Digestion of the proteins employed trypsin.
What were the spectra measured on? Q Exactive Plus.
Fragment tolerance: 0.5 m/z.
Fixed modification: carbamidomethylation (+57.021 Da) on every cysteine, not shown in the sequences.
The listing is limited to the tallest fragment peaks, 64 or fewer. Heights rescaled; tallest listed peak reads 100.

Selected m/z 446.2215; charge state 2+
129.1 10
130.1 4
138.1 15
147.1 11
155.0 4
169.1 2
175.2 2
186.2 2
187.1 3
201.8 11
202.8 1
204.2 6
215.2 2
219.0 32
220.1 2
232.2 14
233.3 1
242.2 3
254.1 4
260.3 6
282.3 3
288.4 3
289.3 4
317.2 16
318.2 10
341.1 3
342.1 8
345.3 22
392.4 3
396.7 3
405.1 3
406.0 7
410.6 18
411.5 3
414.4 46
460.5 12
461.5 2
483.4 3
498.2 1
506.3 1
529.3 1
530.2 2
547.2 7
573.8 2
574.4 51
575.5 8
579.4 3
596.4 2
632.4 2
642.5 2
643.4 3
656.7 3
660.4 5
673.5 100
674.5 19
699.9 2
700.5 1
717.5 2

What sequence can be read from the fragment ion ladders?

Precursor at m/z 446.2215 and 2+, hence neutral mass 890.428 Da.

y ladder, starting at 19.018 for water plus a proton, read from the C-terminus:
y1 175.2: +156.2 = R
y2 232.2: +57.0 = G
y3 345.3: +113.1 = L/I
y4 460.5: +115.2 = D
y5 574.4: +113.9 = N
y6 673.5: +99.1 = V
The gap from the last y ion to the whole peptide (MH+) is 217.9, which corresponds to a gap that may be A + F, or A + M(+15.99), or M + S (this step gives no order)

b series, read from the N-terminus, beginning at a proton (1.007):
b2 219.0: +218.0 = a gap that may be A + F, or A + M(+15.99), or M + S (this step gives no order)
b3 318.2: +99.2 = V
b5 547.2: +229.0 = a gap that may be D + N, or K/Q + T (this step gives no order)
b6 660.4: +113.2 = L/I
From the last b ion to the whole peptide (MH+, less water): 213.0 = a gap that may be G + R, or N + V (this step gives no order)

Together the steps give <gap 218.0>VNDLGR, with each open stretch written as its mass. Leu and Ile weigh the same, so both are written L.

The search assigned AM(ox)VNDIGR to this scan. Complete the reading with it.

218.0 Da is AM(ox), whose residues add up to 218.073.
Its calculated mass is 890.428 Da, and the precursor gives 890.428.

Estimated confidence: 99%
Annotation:
- 673.5: y6
- 574.4: y5
- 219.0: b2
- 345.3: y3
- 674.5: y6 iso1
- 232.2: y2
- 460.5: y4
- 318.2: b3
- 575.5: y5 iso1
- 547.2: b5
- 660.4: b6
- 643.4: b6-NH3
- 530.2: b5-NH3
- 175.2: y1
- 461.5: y4 iso1